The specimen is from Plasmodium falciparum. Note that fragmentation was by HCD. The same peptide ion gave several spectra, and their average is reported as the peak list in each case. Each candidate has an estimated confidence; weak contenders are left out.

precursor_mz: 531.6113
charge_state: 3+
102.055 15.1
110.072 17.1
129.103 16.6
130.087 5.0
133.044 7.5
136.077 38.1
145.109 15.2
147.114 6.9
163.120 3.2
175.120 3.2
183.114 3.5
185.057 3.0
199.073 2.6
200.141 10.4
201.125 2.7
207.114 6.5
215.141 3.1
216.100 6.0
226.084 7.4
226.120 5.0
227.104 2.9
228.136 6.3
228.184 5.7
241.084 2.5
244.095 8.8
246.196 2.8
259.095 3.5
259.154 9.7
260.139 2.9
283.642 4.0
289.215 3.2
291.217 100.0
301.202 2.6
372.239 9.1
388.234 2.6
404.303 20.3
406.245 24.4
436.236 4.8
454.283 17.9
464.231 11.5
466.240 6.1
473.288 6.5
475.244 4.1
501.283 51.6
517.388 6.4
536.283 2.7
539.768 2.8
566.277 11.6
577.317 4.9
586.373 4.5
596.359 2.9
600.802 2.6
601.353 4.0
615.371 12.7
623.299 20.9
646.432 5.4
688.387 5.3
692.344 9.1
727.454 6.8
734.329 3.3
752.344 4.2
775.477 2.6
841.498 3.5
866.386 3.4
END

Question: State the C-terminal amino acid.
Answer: The residue is lysine (K).

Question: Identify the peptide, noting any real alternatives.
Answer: (itraq4)-NLELLNEGC(cam)DK(itraq4)
How sure: secure, 99%
Close rivals: nothing close

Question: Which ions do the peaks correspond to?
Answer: Imm-E at 102.055, Imm-C(cam) at 133.044, tag ion at 145.109, internal-LN-CO at 200.141, internal-NE-CO at 216.100, internal-NE-H2O at 226.084, internal-LN at 228.136, internal-NE at 244.095, b1 at 259.154, y3^2+ at 283.642, y1 at 291.217, b2 at 372.239, y2-H2O at 388.234, y2 at 406.245, a3 at 473.288, b3 at 501.283, y3 at 566.277, b4-H2O at 596.359, y4 at 623.299, b5 at 727.454, y5-H2O at 734.329, y5 at 752.344, b6 at 841.498, y6 at 866.386

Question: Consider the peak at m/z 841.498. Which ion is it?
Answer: m/z 841.498 represents b6, namely the first 6 residues (NLELLN), charge 1+.

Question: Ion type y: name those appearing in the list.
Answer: y1, y2, y3, y4, y5 and y6.